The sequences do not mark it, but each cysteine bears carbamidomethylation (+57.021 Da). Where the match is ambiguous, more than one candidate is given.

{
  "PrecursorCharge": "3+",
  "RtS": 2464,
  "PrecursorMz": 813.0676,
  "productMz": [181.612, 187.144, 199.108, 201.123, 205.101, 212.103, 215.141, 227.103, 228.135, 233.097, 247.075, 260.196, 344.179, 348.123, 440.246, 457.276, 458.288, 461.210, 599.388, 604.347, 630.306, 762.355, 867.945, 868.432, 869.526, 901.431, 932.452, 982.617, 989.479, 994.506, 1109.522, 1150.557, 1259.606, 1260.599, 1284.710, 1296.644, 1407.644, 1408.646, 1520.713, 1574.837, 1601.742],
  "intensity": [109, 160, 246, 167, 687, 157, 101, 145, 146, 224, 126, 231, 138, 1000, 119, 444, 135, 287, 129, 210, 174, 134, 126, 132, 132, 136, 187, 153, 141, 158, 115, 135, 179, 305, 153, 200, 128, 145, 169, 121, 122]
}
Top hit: TMDLIETLNFHQNFEFPNVK (near certain, 99%)
Molecular formula: C111H165N27O33S | Calculated mass: 2436.1784 Da | Precursor mass error: +1.1 ppm | Neutral mass: 2436.181 Da | Stretches of unproven order: T1-M2, T7-L8, N9-F10, H11-Q12, N13-E15, P17-K20
Peak annotations:
int TL-CO: 187.144
a2: 205.101
int PN: 212.103
int TL: 215.141
int LN: 228.135
b2: 233.097
int MD: 247.075
b3: 348.123
y4-NH3: 440.246
y4: 457.276
b4: 461.210
y5: 604.347
y10++: 630.306
y14++: 867.945
y15++: 932.452
y8: 994.506
y10: 1259.606
y12: 1520.713

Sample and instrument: The sample: organism: Plasmodium falciparum; strain: NF54; extract: streptavidin pull-down of biotinylated proteins; method: nanoLC-MS/MS Orbitrap Exploris 480 DDA positive mode. The digestion used trypsin. How were the ions fragmented? By HCD.